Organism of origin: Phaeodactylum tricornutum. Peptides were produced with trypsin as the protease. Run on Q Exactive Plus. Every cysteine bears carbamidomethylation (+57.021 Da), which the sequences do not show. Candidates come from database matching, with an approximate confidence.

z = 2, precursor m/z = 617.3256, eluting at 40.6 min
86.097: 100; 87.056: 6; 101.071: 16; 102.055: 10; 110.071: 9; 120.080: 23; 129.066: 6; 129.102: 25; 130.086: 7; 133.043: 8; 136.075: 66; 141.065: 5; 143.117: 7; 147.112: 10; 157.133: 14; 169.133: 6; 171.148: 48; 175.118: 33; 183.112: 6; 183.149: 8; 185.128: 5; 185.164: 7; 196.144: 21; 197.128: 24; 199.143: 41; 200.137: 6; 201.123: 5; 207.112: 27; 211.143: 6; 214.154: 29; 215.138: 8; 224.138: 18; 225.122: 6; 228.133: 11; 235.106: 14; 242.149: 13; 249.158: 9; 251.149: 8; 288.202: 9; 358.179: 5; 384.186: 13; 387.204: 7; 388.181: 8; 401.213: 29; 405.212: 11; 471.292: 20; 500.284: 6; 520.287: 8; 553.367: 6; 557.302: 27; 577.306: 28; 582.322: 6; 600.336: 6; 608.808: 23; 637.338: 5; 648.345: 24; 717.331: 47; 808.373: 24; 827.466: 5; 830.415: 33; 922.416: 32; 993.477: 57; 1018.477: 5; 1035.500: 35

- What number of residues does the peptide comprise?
  11 residues in total.

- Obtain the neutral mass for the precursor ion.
  Taking the proton mass 1.00728 off the m/z and then multiplying by 2 gives 1232.637 Da.

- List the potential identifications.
  VVLNCAGPFTR
ID confidence: 99%

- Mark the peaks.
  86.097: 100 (L/I immonium); 87.056: 6 (N immonium); 101.071: 16 (unknown); 102.055: 10 (unknown); 110.071: 9 (unknown); 120.080: 23 (F immonium); 129.066: 6 (unknown); 129.102: 25 (unknown); 130.086: 7 (unknown); 133.043: 8 (C(cam) immonium); 136.075: 66 (unknown); 141.065: 5 (unknown); 143.117: 7 (unknown); 147.112: 10 (unknown); 157.133: 14 (unknown); 169.133: 6 (unknown); 171.148: 48 (a2); 175.118: 33 (y1); 183.112: 6 (unknown); 183.149: 8 (unknown); 185.128: 5 (unknown); 185.164: 7 (unknown); 196.144: 21 (unknown); 197.128: 24 (unknown); 199.143: 41 (b2); 200.137: 6 (unknown); 201.123: 5 (unknown); 207.112: 27 (unknown); 211.143: 6 (unknown); 214.154: 29 (unknown); 215.138: 8 (unknown); 224.138: 18 (unknown); 225.122: 6 (unknown); 228.133: 11 (unknown); 235.106: 14 (unknown); 242.149: 13 (unknown); 249.158: 9 (unknown); 251.149: 8 (unknown); 288.202: 9 (unknown); 358.179: 5 (unknown); 384.186: 13 (unknown); 387.204: 7 (unknown); 388.181: 8 (unknown); 401.213: 29 (unknown); 405.212: 11 (unknown); 471.292: 20 (unknown); 500.284: 6 (unknown); 520.287: 8 (y4); 553.367: 6 (unknown); 557.302: 27 (unknown); 577.306: 28 (y5); 582.322: 6 (unknown); 600.336: 6 (unknown); 608.808: 23 (prec-NH3++); 637.338: 5 (unknown); 648.345: 24 (y6); 717.331: 47 (unknown); 808.373: 24 (y7); 827.466: 5 (unknown); 830.415: 33 (unknown); 922.416: 32 (y8); 993.477: 57 (unknown); 1018.477: 5 (y9-NH3); 1035.500: 35 (y9)

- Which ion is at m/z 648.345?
  The peak at m/z 648.345 is the ion y6, which here means the last 6 residues (AGPFTR), charge 1+.

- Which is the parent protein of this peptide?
  Saccharopine dehydrogenase NADP binding domain-containing protein (PHATRDRAFT_41409, B7GE54), residues 1129 to 1139.

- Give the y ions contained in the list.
  y1, y4, y5, y6, y7, y8 and y9.

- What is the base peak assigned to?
  The signal at m/z 86.097 is annotated L/I immonium: the immonium ion of leucine or isoleucine.